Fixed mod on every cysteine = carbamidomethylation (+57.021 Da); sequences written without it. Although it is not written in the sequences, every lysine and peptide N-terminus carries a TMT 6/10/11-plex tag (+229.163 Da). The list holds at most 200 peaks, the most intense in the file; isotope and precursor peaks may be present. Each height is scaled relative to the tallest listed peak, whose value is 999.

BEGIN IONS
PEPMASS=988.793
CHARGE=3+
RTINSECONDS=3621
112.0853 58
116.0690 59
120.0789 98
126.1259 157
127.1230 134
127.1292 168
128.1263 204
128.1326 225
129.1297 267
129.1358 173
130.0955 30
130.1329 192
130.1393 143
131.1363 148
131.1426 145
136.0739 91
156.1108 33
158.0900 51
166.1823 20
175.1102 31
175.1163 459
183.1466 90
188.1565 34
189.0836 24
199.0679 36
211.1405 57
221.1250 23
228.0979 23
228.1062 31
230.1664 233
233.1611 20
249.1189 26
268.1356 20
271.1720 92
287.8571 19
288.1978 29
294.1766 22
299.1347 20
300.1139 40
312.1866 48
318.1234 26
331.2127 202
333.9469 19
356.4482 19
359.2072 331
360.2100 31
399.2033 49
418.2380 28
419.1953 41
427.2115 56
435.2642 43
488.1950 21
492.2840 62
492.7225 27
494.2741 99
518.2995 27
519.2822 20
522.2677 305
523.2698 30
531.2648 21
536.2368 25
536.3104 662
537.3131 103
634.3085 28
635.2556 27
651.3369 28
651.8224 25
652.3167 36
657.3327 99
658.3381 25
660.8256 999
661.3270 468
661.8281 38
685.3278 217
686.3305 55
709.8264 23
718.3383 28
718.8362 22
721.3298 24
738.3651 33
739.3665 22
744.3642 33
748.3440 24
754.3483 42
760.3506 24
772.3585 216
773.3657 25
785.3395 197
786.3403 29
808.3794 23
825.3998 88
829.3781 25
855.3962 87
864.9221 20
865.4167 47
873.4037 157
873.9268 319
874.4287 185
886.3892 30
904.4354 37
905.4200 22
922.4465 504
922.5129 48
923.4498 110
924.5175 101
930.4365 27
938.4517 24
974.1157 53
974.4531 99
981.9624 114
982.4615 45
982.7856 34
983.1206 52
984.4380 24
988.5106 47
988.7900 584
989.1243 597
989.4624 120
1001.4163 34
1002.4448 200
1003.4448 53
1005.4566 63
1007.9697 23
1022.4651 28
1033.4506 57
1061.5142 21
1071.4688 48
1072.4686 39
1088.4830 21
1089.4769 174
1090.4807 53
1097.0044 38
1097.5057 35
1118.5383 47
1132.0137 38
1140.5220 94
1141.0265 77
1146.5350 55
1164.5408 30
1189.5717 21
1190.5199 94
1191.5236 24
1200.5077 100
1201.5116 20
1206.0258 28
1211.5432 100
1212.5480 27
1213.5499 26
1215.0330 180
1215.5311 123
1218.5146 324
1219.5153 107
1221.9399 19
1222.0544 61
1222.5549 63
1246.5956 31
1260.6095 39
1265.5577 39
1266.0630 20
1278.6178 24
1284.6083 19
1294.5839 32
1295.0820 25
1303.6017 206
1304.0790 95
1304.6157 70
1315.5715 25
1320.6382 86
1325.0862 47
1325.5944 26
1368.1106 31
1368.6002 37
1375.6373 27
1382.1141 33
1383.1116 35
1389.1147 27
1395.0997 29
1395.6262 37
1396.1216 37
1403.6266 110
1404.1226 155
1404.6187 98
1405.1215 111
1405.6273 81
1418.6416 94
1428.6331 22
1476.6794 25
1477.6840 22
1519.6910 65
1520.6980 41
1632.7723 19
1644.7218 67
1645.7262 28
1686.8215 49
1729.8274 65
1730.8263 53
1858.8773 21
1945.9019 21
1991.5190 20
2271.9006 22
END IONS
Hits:
1) EYYSTESEPLTN[Deamidated]GGQRPSSDTFLR: almost certain, 99%
Mods: deamidation on N12; Calculated monoisotopic mass: 2963.3988 Da; Bond coverage: 19 of 23; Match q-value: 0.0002; Source protein: Bridge-like lipid transfer protein family member 3B (Bltp3b, A2RSJ4); Observed mass: 2963.357 Da; Order taken from the database: L10-T11, G13-R16
Matched peaks: 660.83 = y12^2, 536.31 = y4, 989.12 = precursor^3 iso1, 988.79 = precursor^3, 922.45 = y8, 661.33 = y12^2 iso1, 175.12 = y1, 359.21 = b1, 1218.51 = b8, 873.93 = y16^2, 522.27 = b2, 129.13 = reporter ion, 230.17 = intact tag, 128.13 = reporter ion, 685.33 = b3, 772.36 = b4, 128.13 = reporter ion, 331.21 = a1, 1002.44 = b6, 130.13 = reporter ion, 874.43 = y16^2 iso1, 1215.03 = b20^2, 1089.48 = b7, 129.14 = reporter ion, 127.13 = reporter ion, 126.13 = reporter ion, 873.40 = b5, 131.14 = reporter ion, 131.14 = reporter ion, 130.14 = reporter ion, 127.12 = reporter ion, 1215.53 = b20^2 iso1, 989.46 = precursor^3 iso2, 981.96 = y18^2, 923.45 = y8 iso1, 1219.52 = b8 iso1, 537.31 = y4 iso1, 1200.51 = b8-H2O, 657.33 = a3, 974.45 = a6, 494.27 = a2, 120.08 = F immonium, 1418.64 = y13-NH3, 1140.52 = y21^2, 1190.52 = a8, 271.17 = y2-NH3, 136.07 = Y immonium, 183.15 = internal-PL-CO, 825.40 = y7, 855.40 = b5-H2O, 1320.64 = y12, 1141.03 = y21^2 iso1, 1644.72 = b12, 1519.69 = y14-NH3, 1729.83 = y16-NH3, 1222.55 = y22^2 iso1, 1222.05 = y22^2, 112.09 = R-NH3 immonium, 211.14 = internal-PL, 427.21 = internal-SEPL, 686.33 = b3 iso1, 1730.83 = y16-NH3 iso1, 1003.44 = b6 iso1, 1090.48 = b7 iso1, 158.09 = y1-NH3, 399.20 = internal-GGQR, 1071.47 = b7-H2O, 312.19 = internal-PLT, 865.42 = y16-NH3^2, 982.46 = y18^2 iso1, 435.26 = y3, 754.35 = b4-H2O, 1520.70 = y14-NH3 iso1, 300.11 = internal-STE-H2O, 1072.47 = b7-H2O iso1, 1265.56 = b21^2, 1132.01 = y21-NH3^2, 661.83 = y12^2 iso2, 1097.00 = y20^2, 1396.12 = b23^2 iso1, 1395.63 = b23^2, 904.44 = y8-H2O, 652.32 = y12-NH3^2, 1097.51 = y20^2 iso1, 744.36 = a4, 738.37 = y6, 1294.58 = y23-H2O^2, 360.21 = b1 iso1, 1246.60 = y11-NH3, 523.27 = b2 iso1, 288.20 = y2, 634.31 = y5-NH3, 418.24 = y3-NH3, 651.34 = y5, 718.34 = y13^2, 1206.03 = b20-H2O^2, 1645.73 = b12 iso1, 635.26 = internal-PSSDTF, 518.30 = y4-H2O, 318.12 = internal-STE, 249.12 = internal-TF, 1295.08 = y23-H2O^2 iso1, 773.37 = b4 iso1, 651.82 = y12-H2O^2, 1315.57 = b9, 658.34 = a3 iso1, 938.45 = y17^2, 984.44 = b6-H2O, 189.08 = internal-ST, 1191.52 = a8 iso1, 760.35 = y14-NH3^2, 221.13 = internal-TF-CO, 709.83 = y13-NH3^2, 905.42 = y8-NH3, 294.18 = internal-PLT-H2O, 739.37 = y6 iso1, 718.84 = y13^2 iso1, 1061.51 = y9-NH3, 1858.88 = y17-NH3, 1945.90 = y18-NH3, 531.26 = y9-NH3^2, 1189.57 = y10-NH3, 864.92 = y16-H2O^2, 1266.06 = b21^2 iso1, 1201.51 = b8-H2O iso1, 519.28 = y4-NH3, 1632.77 = y15-NH3

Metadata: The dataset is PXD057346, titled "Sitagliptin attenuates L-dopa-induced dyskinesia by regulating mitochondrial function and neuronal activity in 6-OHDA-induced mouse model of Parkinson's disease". The sample was prepared from Mus musculus. Sample details: run type: fraction series; material: striatum; mixed conditions: vehicle + L-dopa and sitagliptin + L-dopa; fraction: fraction 01. Protein digestion was performed with trypsin. Recorded with HCD fragmentation (instrument: Orbitrap Exploris 240).